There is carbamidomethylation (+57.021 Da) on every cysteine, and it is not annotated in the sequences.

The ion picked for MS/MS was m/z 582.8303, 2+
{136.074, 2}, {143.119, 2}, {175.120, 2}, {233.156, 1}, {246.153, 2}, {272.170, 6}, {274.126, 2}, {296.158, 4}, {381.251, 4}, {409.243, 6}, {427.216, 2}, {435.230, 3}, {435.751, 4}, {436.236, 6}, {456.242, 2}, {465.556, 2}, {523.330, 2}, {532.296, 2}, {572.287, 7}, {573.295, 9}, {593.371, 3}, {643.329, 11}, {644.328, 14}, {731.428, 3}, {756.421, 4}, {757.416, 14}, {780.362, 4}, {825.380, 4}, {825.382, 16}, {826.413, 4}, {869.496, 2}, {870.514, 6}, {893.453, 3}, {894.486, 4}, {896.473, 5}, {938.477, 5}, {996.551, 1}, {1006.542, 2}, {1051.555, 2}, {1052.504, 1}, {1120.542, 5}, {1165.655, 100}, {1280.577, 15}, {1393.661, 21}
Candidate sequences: {"[Gln->pyro-Glu]-QAILLAHYPR": "almost certain"}
Molecular formula: C55H85N15O13 | Calculated monoisotopic mass: 1163.6451 Da | Precursor mass error: +0.8 ppm | Intensity explained: 17% | Cleavages seen: 7 of 9 | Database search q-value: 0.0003 | Observed mass: 1163.646 Da
Annotation: 643.33 y5 | 572.29 y4 | 272.17 y2 | 409.24 b4 | 381.25 a4 | 756.42 y6 | 296.16 b3 | 593.37 b6 | 435.23 y3 | 175.12 y1 | 869.50 y7 | 136.07 imm. Y

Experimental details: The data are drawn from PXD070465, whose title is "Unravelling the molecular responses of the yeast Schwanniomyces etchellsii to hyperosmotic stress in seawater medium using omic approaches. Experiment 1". Recorded for this sample: organism: Schwanniomyces etchellsii; strain: CECT 11406; material: yeast cells. Digestion enzyme: trypsin. Measurements were performed with TripleTOF 6600+ as the instrument.